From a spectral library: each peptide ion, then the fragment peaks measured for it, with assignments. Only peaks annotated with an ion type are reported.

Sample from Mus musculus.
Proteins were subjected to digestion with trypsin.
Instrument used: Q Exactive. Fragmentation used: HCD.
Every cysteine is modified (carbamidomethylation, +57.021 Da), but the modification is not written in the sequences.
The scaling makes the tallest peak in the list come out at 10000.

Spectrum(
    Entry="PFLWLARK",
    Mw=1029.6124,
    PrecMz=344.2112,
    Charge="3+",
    moz=[84.08,86.10,120.08,129.10,130.09,147.11,159.09,187.63,217.13,228.15,233.16,244.17,245.13,261.16,272.18,300.17,303.21,328.70,337.21,357.22,358.21,374.25,393.75,467.29,487.33,673.41],
    abundance=[1479,10000,5809,609,555,703,4128,338,4010,571,4222,402,4201,1113,910,731,798,440,1054,520,2360,6213,600,970,4117,3565],
    assignment=["imm(K-NH3)","imm(L/I)","imm(F)","y1-H2O","y1-NH3","y1","imm(W)","y3^2","a2","int AR","int FL-CO","y4^2","b2","int FL","int LW-CO","int LW","y2","y5-NH3^2","y5^2","y3-NH3","b3","y3","y6^2","y7^2","y4","y5"]
)
Confidence: very high, 99%

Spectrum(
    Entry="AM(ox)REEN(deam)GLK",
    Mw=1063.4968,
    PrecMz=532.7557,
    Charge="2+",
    moz=[84.04,84.08,86.10,102.06,129.10,130.09,147.11,260.20,311.18,317.22,432.24,500.76,504.22,523.75,569.27,633.27,684.29,741.31,748.29,805.30,854.39,918.39],
    abundance=[239,2328,1198,309,2825,2469,4216,367,287,2761,542,10000,254,868,451,304,1489,594,1166,489,651,297],
    assignment=["imm(E-H2O)","imm(K-NH3)","imm(L/I)","imm(E)","y1-H2O","y1-NH3","y1","y2","b3-CH4SO","y3","y4","precursor-CH4SO^2","b4","precursor-H2O^2","b5-CH4SO","b5","b6-CH4SO","b7-CH4SO","b6","b7","b8-CH4SO","b8"]
)
Confidence: very high, 99%